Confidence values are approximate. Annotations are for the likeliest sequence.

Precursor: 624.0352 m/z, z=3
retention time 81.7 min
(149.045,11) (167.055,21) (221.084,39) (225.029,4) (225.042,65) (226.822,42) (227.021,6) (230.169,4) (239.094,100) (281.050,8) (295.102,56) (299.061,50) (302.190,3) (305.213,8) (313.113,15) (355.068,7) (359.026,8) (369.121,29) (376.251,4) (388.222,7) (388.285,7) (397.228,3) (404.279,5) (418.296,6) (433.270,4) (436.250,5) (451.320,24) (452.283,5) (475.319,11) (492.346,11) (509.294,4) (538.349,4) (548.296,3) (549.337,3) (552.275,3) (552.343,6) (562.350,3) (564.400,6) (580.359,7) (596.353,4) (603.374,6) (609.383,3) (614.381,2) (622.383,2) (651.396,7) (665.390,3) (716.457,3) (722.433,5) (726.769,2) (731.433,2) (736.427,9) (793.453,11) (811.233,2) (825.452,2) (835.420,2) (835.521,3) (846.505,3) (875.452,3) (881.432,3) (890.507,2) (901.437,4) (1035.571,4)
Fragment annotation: y1 = 451.320; b4 = 793.453; b2 = 475.319; tag ion = 305.213; y2 = 580.359; y3 = 651.396; b1 = 418.296; y4 = 722.433; b6 = 1035.571; b3 = 665.390; y2-H2O = 562.350; y5 = 835.521
Peptide call: (+304.21)-IGW(+3.99)QLELAAEK(+304.21)
Certainty: low, 40%

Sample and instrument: Proteolysis was carried out with trypsin. The peptides were measured on Orbitrap Fusion Lumos.